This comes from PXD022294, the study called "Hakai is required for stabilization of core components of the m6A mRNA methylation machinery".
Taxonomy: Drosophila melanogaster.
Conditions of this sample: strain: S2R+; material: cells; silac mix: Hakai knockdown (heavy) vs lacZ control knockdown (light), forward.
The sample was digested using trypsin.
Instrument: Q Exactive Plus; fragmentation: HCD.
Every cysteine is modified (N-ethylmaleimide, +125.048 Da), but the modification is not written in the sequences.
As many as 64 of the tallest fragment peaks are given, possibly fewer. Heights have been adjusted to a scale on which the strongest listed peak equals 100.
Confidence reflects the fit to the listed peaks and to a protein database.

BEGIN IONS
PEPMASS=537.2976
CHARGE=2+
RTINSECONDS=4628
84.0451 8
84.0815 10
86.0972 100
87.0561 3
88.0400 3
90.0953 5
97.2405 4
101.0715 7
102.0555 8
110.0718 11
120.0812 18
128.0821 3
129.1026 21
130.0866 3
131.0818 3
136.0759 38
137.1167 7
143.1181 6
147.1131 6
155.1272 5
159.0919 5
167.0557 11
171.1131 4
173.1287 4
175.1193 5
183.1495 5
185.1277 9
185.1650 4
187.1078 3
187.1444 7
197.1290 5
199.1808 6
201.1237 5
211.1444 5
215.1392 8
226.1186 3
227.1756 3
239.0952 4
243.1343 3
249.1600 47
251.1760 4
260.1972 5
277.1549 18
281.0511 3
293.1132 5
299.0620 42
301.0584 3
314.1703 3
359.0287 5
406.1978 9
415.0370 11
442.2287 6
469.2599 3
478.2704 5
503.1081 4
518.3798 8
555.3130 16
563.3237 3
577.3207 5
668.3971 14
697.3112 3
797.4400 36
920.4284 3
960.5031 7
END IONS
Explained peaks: {"y1": 185.1277, "y2": 314.1703, "y3": 442.2287, "y4": 555.3130, "y5": 668.3971, "y6": 797.4400, "y7": 960.5031, "b2": 277.1549, "b3": 406.1978, "a2": 249.1600, "internal IL-28": 199.1808, "internal EI-28": 215.1392, "internal IL": 227.1756, "internal EI": 243.1343, "internal YE": 293.1132, "imm. E-18": 84.0451, "imm. L/I": 86.0972, "imm. Q": 101.0715, "imm. E": 102.0555, "imm. Y": 136.0759}
Interpretation: LYEILQER(+10.01)
Estimated confidence: 99%
Other candidates: -
PTMs: a heavy SILAC label on R8; Chemical formula: C42[13C]6H78N8[15N]4O15; Precursor mass error: +1.3 ppm; Intensity explained: 55%; Bond coverage: 7 of 7; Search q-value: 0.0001; Observed mass: 1072.581 Da